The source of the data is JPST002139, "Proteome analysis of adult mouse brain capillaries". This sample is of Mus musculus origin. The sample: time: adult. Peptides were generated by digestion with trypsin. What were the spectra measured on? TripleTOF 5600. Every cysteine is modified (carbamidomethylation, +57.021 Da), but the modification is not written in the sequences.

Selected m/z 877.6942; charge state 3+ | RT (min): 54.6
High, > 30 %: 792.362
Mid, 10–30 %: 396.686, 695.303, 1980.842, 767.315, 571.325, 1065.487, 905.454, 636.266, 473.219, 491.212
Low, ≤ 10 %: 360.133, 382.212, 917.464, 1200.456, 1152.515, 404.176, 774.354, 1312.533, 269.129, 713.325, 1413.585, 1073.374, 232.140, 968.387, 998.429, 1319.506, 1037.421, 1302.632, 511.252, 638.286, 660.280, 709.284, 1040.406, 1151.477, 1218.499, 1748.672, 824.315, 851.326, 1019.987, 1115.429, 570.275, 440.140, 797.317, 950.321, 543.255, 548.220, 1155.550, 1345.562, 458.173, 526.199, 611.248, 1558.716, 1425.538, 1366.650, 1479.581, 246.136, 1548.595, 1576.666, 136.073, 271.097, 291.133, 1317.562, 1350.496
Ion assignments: 232.140: y2 +GR, 491.212: y5 +SGD, 638.286: y6 +F, 695.303: y7 +G, 792.362: y8 +P, 396.686: y8²⁺, 905.454: y9 +L, 1065.487: y10 +C, 1152.515: y11 +S, 1312.533: y12 +C, 1413.585: y13 +T, 1576.666: y14 +Y, 360.133: b3 +AQC, 473.219: b4 +I, 767.315: b6 +YM, 968.387: b9 +GGS, 1218.499: b11 +SY, 1479.581: b13 +TC, 774.354: y8-H2O, 1037.421: b10-H2O, 1548.595: b14-H2O
Leading candidate: AQCIYMGGSSYTCSCLPGFSGDGR
Confidence: 99%
Mods: only the fixed ones; Elemental formula: C108H163N31O38S4; Theoretical neutral mass: 2630.0658 Da; Intensity explained: 54%; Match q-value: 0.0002; Protein match: Nidogen-1 (Nid1, P10493); Residues: 773-796; Protein's organism: Mus musculus; Precursor neutral mass: 2630.061 Da; Residues whose order the peaks leave open: A1-C3, Y5-M6, G7-S9, S20-D22, G23-R24